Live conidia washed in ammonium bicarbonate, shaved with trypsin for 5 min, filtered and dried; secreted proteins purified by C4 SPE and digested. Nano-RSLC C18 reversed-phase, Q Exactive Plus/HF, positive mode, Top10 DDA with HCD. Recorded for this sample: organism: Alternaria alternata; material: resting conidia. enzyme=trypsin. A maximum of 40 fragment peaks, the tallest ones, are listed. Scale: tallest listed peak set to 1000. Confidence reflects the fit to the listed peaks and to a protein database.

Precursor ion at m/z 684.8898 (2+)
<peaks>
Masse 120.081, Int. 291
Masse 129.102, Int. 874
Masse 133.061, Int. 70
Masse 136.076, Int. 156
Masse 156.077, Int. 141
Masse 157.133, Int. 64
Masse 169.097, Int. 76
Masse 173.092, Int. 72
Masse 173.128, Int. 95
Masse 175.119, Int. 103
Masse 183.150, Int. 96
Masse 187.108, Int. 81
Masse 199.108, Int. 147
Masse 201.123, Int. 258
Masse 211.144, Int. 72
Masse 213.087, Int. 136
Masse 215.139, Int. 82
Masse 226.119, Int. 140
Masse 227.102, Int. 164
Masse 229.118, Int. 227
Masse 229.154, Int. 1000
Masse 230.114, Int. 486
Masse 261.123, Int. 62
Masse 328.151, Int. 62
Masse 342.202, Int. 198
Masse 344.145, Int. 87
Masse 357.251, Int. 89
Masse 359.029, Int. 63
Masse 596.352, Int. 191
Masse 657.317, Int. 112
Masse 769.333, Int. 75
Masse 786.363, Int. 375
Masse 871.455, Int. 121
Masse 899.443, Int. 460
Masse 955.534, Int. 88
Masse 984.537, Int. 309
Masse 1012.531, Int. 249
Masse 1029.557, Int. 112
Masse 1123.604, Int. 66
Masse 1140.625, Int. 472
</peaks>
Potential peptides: {"REELEELIKPL": "confident"}
Mods: none | Chemical formula: C61H105N15O20 | Theoretical neutral mass: 1367.7660 Da | Mass error: -0.7 ppm | Share of listed intensity explained: 42% | Bond coverage: 5 of 10 | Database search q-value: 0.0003 | Precursor neutral mass: 1367.765 Da
Peak labels:
229.15	y2
357.25	y3
657.32	b5
786.36	b6
899.44	b7
1012.53	b8
1140.63	b9
211.14	y2-H2O
769.33	b6-NH3
1123.60	b9-NH3
871.46	a7
984.54	a8